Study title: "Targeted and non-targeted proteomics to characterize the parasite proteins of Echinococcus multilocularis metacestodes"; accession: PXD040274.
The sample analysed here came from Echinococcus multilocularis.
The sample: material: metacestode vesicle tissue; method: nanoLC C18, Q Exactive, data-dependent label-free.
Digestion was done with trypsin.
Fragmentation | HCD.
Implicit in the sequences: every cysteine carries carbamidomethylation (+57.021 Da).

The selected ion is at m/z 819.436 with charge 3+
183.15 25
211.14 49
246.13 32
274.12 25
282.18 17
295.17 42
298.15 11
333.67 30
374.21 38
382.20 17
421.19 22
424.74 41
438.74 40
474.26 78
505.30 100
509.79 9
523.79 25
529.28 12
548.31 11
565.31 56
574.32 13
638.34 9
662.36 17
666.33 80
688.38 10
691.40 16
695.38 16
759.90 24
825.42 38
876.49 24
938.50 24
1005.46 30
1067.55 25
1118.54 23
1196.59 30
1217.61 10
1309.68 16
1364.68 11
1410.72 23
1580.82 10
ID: GRDTVHPLAVTLEELYNGSTRK
How sure: confident
Modified residues: none
Chemical formula: C106H174N32O35
Explained intensity: 60%
Cleavages seen: 13 of 21
Neutral mass: 2455.286 Da
Ions assigned: 548.31 (y5), 662.36 (y6), 825.42 (y7), 938.50 (y8), 1067.55 (y9), 1196.59 (y10), 1309.68 (y11), 1410.72 (y12), 1580.82 (y14), 529.28 (b5), 666.33 (b6), 333.67 (b6++), 382.20 (b7++), 438.74 (b8++), 474.26 (b9++), 523.79 (b10++), 574.32 (b11++), 695.38 (b13++), 759.90 (b14++), 565.31 (b11-H2O++), 638.34 (a6), 183.15 (PL-CO internal), 211.14 (PL internal), 282.18 (PLA internal)